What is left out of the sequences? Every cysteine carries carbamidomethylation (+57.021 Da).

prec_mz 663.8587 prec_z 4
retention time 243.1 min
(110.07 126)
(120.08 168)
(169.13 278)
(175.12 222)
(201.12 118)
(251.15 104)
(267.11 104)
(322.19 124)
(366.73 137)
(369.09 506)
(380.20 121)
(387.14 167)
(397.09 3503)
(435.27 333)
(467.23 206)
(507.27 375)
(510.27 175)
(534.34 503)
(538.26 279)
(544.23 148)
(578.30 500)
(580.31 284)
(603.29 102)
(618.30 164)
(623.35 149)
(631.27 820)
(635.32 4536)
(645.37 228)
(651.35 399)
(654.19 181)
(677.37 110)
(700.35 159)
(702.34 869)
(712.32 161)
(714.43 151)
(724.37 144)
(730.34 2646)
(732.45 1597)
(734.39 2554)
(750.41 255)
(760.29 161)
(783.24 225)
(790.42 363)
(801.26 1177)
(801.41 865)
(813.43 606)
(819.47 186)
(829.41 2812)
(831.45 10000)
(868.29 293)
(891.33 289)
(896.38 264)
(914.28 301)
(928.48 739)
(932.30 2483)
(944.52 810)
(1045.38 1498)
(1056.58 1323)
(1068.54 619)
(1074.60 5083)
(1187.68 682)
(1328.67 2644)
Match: EREESVVVASLEHLPASSPTVLFR (0.99)
Mods: none; Elemental formula: C117H190N32O38; Monoisotopic mass: 2651.3919 Da; Error: +5.2 ppm; Matched intensity: 41%; Cleavages seen: 14 of 23; Protein: Uncharacterized protein (BN1205_035210, V5B4Q4); Measured neutral mass: 2651.406 Da
What each peak is: [(175.12, "y1"), (322.19, "y2"), (435.27, "y3"), (534.34, "y4"), (732.45, "y6"), (366.73, "y6++"), (819.47, "y7"), (1074.60, "y10"), (1187.68, "y11"), (544.23, "b4"), (631.27, "b5"), (730.34, "b6"), (829.41, "b7"), (928.48, "b8"), (1328.67, "b12"), (714.43, "y6-H2O"), (1056.58, "y10-H2O"), (712.32, "b6-H2O"), (1068.54, "b10-H2O"), (724.37, "b13-H2O++"), (702.34, "a6"), (801.41, "a7"), (380.20, "internal LEH"), (467.23, "internal SLEH"), (110.07, "immonium H"), (120.08, "immonium F")]

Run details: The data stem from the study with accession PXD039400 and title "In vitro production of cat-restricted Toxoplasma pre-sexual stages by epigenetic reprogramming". The study's record names Homo sapiens and Toxoplasma gondii RH. The peptides result from digestion with trypsin. The peptides were measured on Q Exactive HF.